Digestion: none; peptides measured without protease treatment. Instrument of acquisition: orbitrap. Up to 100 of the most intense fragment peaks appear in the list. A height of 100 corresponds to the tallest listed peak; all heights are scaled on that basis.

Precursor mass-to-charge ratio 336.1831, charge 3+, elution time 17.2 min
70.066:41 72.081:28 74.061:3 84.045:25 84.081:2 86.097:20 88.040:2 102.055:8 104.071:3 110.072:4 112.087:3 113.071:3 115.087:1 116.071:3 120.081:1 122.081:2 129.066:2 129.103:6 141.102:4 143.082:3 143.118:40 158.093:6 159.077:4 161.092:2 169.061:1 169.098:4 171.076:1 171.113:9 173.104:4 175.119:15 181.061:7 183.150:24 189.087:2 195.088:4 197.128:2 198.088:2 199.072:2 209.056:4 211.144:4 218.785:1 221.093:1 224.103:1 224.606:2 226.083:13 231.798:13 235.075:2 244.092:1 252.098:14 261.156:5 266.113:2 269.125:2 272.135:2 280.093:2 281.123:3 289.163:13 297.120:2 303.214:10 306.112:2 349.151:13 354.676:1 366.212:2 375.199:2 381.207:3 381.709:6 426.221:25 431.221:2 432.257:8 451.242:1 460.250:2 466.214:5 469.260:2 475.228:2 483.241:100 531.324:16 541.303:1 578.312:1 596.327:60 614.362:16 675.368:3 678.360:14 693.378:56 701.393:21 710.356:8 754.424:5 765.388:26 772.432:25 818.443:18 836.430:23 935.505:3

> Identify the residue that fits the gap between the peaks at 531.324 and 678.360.
That is a gap of 147.036, so it matches methionine (M) with oxidation (residue mass 147.035).

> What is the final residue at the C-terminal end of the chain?
Residue: arginine (R).

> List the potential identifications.
AVASM(ox)VEKR (confidence 0.99)

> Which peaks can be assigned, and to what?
[(143.118, "a2"), (72.081, "V immonium"), (765.388, "y6"), (84.045, "E-H2O immonium"), (772.432, "y7-CH4SO"), (836.430, "y7"), (701.393, "y6-CH4SO"), (614.362, "y5-CH4SO"), (531.324, "y4"), (175.119, "y1"), (678.360, "y5"), (303.214, "y2"), (171.113, "b2"), (102.055, "E immonium"), (432.257, "y3"), (158.093, "y1-NH3"), (935.505, "y8"), (112.087, "R-NH3 immonium"), (306.112, "ASM(ox) internal"), (84.081, "K-NH3 immonium")]

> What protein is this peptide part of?
Nuclear receptor-interacting protein 1 (NRIP1, P48552), residues 242 to 250.

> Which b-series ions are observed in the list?
b2.

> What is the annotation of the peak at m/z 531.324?
Assignment for m/z 531.324: y4, i.e. the last 4 residues (VEKR), charge 1+.